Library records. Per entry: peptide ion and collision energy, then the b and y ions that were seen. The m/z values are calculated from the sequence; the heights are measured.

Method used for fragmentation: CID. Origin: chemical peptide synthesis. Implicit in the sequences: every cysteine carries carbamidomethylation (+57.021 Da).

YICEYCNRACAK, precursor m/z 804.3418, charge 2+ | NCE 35
	MZ 277.155 INT 57 b2
	MZ 360.185 INT 31 y6^2
	MZ 378.181 INT 40 y3
	MZ 437.185 INT 74 b3
	MZ 440.200 INT 173 y7^2
	MZ 449.218 INT 36 y4
	MZ 521.732 INT 65 y8^2
	MZ 566.228 INT 121 b4
	MZ 580.237 INT 21 b8^2
	MZ 586.253 INT 76 y9^2
	MZ 605.319 INT 166 y5
	MZ 666.268 INT 1000 y10^2
	MZ 719.362 INT 150 y6
	MZ 729.291 INT 248 b5
	MZ 731.289 INT 132 b11^2
	MZ 879.392 INT 252 y7
	MZ 889.322 INT 17 b6
	MZ 1003.365 INT 10 b7
	MZ 1042.456 INT 343 y8
	MZ 1159.466 INT 58 b8
	MZ 1171.498 INT 169 y9
	MZ 1230.503 INT 102 b9
	MZ 1331.529 INT 226 y10
	MZ 1390.534 INT 72 b10
	MZ 1461.571 INT 75 b11

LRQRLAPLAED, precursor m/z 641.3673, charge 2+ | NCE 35
	MZ 263.087 INT 7 y2
	MZ 270.192 INT 30 b2
	MZ 334.124 INT 27 y3
	MZ 334.222 INT 27 b5^2
	MZ 369.740 INT 23 b6^2
	MZ 398.251 INT 12 b3
	MZ 418.267 INT 22 b7^2
	MZ 447.209 INT 6 y4
	MZ 474.809 INT 105 b8^2
	MZ 510.327 INT 198 b9^2
	MZ 544.261 INT 177 y5
	MZ 554.352 INT 49 b4
	MZ 574.849 INT 1000 b10^2
	MZ 615.298 INT 49 y6
	MZ 667.436 INT 13 b5
	MZ 728.383 INT 7 y7
	MZ 738.473 INT 86 b6
	MZ 835.526 INT 7 b7
	MZ 884.484 INT 27 y8
	MZ 948.610 INT 6 b8
	MZ 1012.542 INT 57 y9
	MZ 1019.647 INT 6 b9

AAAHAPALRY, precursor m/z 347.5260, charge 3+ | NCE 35
	MZ 143.081 INT 91 b2
	MZ 176.092 INT 7 b4^2
	MZ 182.081 INT 10 y1
	MZ 211.611 INT 28 b5^2
	MZ 214.119 INT 1 b3
	MZ 226.137 INT 10 y3^2
	MZ 260.137 INT 21 b6^2
	MZ 261.655 INT 6 y4^2
	MZ 295.656 INT 35 b7^2
	MZ 310.182 INT 177 y5^2
	MZ 338.182 INT 28 y2
	MZ 351.178 INT 15 b4
	MZ 352.198 INT 6 b8^2
	MZ 414.230 INT 29 y7^2
	MZ 422.215 INT 64 b5
	MZ 430.248 INT 31 b9^2
	MZ 449.748 INT 1000 y8^2
	MZ 451.266 INT 75 y3
	MZ 485.267 INT 625 y9^2
	MZ 519.267 INT 20 b6
	MZ 522.303 INT 42 y4
	MZ 590.305 INT 7 b7
	MZ 619.356 INT 76 y5
	MZ 690.393 INT 31 y6
	MZ 827.452 INT 1 y7

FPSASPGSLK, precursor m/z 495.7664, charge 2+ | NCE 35
	MZ 147.113 INT 5 y1
	MZ 245.128 INT 247 b2
	MZ 251.155 INT 3 y5^2
	MZ 260.197 INT 5 y2
	MZ 294.671 INT 4 y6^2
	MZ 330.190 INT 1 y7^2
	MZ 332.160 INT 33 b3
	MZ 347.229 INT 4 y3
	MZ 373.706 INT 25 y8^2
	MZ 403.198 INT 25 b4
	MZ 404.250 INT 14 y4
	MZ 422.232 INT 1000 y9^2
	MZ 490.230 INT 8 b5
	MZ 501.303 INT 48 y5
	MZ 587.282 INT 3 b6
	MZ 588.335 INT 169 y6
	MZ 644.304 INT 3 b7
	MZ 659.372 INT 94 y7
	MZ 731.336 INT 7 b8
	MZ 746.404 INT 604 y8
	MZ 843.457 INT 57 y9
	MZ 844.420 INT 29 b9